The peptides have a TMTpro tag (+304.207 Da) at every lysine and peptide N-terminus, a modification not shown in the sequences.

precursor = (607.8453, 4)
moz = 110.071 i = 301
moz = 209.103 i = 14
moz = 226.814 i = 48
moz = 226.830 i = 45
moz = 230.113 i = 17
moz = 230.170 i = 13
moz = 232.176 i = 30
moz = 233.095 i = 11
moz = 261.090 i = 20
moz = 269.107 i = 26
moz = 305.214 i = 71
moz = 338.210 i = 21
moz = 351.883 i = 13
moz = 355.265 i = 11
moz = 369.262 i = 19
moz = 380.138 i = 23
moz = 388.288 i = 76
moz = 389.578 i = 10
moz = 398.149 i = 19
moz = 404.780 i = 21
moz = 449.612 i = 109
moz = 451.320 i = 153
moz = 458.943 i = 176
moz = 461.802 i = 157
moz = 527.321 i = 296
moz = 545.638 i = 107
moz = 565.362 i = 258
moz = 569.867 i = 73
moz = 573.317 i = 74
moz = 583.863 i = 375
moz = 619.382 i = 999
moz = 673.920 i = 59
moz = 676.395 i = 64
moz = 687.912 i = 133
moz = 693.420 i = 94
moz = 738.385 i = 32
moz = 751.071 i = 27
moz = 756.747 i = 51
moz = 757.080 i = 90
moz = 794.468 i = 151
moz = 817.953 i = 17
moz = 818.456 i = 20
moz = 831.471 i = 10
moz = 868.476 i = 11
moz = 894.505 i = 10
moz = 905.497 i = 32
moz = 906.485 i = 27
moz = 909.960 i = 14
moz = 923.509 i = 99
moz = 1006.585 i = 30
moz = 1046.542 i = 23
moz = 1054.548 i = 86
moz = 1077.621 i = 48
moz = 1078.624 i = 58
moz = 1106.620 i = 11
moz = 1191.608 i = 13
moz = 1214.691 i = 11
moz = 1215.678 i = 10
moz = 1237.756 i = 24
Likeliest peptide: KANMLAHMETQNK 99%
Molecular formula: C86[13C]21H181N23[15N]6O29S2 | Error: -1.1 ppm | Backbone bonds with an ion: 12 of 12 | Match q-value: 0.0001
Matched peaks:
m/z 110.07: immonium H
m/z 209.10: internal AH
m/z 230.11: internal TQ
m/z 233.10: internal ME-CO
m/z 261.09: internal ME
m/z 269.11: internal HM
m/z 305.21: cleaved tag
m/z 369.26: b1++
m/z 380.14: internal HME-H2O
m/z 398.15: internal HME
m/z 404.78: b2++
m/z 451.32: y1+
m/z 458.94: b7+++
m/z 461.80: b3++
m/z 527.32: b4++
m/z 545.64: b9+++
m/z 565.36: y2+
m/z 583.86: b5++
m/z 619.38: b6++
m/z 676.40: y3-NH3+
m/z 687.91: b7++
m/z 693.42: y3+
m/z 794.47: y4+
m/z 817.95: b9++
m/z 818.46: b9++ M+1
m/z 868.48: b10++
m/z 905.50: y5-H2O+
m/z 906.49: y5-NH3+
m/z 923.51: y5+
m/z 1054.55: y6+
m/z 1191.61: y7+
m/z 1214.69: precursor++
m/z 1237.76: b6+

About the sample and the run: Digest: trypsin. The experiment used Orbitrap Fusion Lumos as its mass spectrometer.